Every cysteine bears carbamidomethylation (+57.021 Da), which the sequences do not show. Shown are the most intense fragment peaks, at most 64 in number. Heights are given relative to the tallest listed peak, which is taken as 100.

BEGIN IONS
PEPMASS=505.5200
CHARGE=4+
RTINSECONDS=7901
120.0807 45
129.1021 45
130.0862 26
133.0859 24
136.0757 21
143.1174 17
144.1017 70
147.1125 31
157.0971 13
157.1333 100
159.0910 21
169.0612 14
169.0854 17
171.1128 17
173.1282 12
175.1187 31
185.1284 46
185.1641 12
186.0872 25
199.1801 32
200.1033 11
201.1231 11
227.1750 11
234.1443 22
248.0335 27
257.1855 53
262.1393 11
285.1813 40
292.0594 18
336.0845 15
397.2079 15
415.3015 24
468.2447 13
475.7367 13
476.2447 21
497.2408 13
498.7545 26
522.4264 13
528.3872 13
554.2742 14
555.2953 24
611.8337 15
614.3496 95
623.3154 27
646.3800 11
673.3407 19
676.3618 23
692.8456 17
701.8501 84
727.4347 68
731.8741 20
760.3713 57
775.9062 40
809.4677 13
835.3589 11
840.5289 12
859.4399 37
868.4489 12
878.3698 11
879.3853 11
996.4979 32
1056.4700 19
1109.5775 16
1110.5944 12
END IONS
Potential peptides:
1. AIVGQAQEILHVHFATER (90%)
Chemical formula: C90H143N27O26
Monoisotopic mass: 2018.0698 Da
Cleavages seen: 12 of 17
Protein: Serine/threonine-protein kinase WNK3 (WNK3, Q9BYP7)
Organism: Homo sapiens
Neutral mass: 2018.051 Da
Residues whose order the peaks leave open: A1-I2, G4-Q5, A6-Q7, A15-E17
Assigned peaks: 120.0807 -> immonium F, 157.1333 -> a2, 175.1187 -> y1, 185.1284 -> b2, 476.2447 -> y4, 498.7545 -> y8²⁺, 555.2953 -> y9²⁺, 611.8337 -> y10²⁺, 623.3154 -> y5, 676.3618 -> y11²⁺, 731.8741 -> y12-NH3²⁺, 760.3713 -> y6, 775.9062 -> y13²⁺, 859.4399 -> y7, 868.4489 -> y15²⁺, 996.4979 -> y8, 1109.5775 -> y9

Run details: Sample species: Homo sapiens. Sample details: run type: fraction series; strain: HEK293; material: cells; dose: 250 µg peptide; fraction: 05. Peptides were produced with trypsin as the protease. Peptide fragmentation: HCD.